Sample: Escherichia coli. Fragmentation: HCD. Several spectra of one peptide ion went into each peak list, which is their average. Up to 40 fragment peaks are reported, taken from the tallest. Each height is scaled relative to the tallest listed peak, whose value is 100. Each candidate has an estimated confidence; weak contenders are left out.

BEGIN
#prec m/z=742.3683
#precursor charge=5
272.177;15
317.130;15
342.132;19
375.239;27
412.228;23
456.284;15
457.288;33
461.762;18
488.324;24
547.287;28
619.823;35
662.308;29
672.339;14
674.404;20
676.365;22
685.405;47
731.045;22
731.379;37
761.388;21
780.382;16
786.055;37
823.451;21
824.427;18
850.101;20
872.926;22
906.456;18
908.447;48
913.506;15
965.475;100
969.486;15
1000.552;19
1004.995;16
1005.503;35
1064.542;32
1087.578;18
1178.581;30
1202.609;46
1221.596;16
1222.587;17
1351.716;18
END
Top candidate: GTTQLKGHVMN(deam)ALPEDAKAWVEEHVGFVDSAVDR (confidence 0.90)
Modified residues: deamidation on N11
Share of listed intensity explained: 46%
Peak identities: 342.132 = internal PED | 412.228 = b8(2+) | 461.762 = b9(2+) | 547.287 = y5 | 662.308 = y6 | 672.339 = y18(3+) | 761.388 = y7 | 786.055 = y21(3+) | 823.451 = b8 | 872.926 = y15(2+) | 908.447 = y8 | 965.475 = y9 | 1064.542 = y10 | 1178.581 = y21(2+) | 1221.596 = b12-H2O | 1222.587 = b12-NH3